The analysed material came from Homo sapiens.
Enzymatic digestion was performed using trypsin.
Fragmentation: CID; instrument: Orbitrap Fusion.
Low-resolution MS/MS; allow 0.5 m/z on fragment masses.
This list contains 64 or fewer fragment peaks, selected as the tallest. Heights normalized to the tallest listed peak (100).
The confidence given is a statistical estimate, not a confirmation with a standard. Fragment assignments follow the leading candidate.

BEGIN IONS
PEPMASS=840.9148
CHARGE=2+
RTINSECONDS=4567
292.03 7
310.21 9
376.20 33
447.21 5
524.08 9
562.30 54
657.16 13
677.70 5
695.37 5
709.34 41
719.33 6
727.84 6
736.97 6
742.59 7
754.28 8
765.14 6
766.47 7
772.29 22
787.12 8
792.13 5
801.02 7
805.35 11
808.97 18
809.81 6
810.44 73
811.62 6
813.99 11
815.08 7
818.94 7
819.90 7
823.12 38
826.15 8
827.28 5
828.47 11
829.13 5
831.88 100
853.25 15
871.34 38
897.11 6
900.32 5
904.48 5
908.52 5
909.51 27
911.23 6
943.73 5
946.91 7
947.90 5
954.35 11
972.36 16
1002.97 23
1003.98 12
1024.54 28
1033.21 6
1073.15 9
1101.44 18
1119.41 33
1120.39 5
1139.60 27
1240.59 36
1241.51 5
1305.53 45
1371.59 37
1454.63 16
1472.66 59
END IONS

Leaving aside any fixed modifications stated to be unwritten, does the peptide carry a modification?
Yes: a TMT 6/10/11-plex tag on K12.

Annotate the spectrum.
y1 +K(tmt) = 376.20; y2 +W = 562.30; y3 +F = 709.34; y4 +T = 810.44; y5 +V = 909.51; y6 +D = 1024.54; y7 +D = 1139.60; y8 +T = 1240.59; y9 +M = 1371.59; y10 +T = 1472.66; y10^2 = 736.97; y11^2 +H = 805.35; b3 +AHT = 310.21; b6 +MTD = 657.16; b7 +D = 772.29; b8 +V = 871.34; b9 +T = 972.36; b10 +F = 1119.41; b11 +W = 1305.53; y10-18 = 1454.63; y10-18^2 = 727.84; b3-18 = 292.03; b5-18 = 524.08; b7-18 = 754.28; b8-18 = 853.25; b9-18 = 954.35; b10-18 = 1101.44; prec-18^2 = 831.88; y4 13C = 811.62; b10 13C = 1120.39; y8 13C = 1241.51

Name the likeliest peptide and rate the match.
{"AHTMTDDVTFWK(tmt)": 0.99}

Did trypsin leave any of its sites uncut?
Missed sites: 0.

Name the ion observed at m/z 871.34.
The peak at m/z 871.34 is b8: the first 8 residues (AHTMTDDV), charge 1+.

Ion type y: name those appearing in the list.
y1, y2, y3, y4, y5, y6, y7, y8, y9, y10 and y11.

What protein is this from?
Clathrin heavy chain 1 (CLTC, Q00610), residues 101 to 112.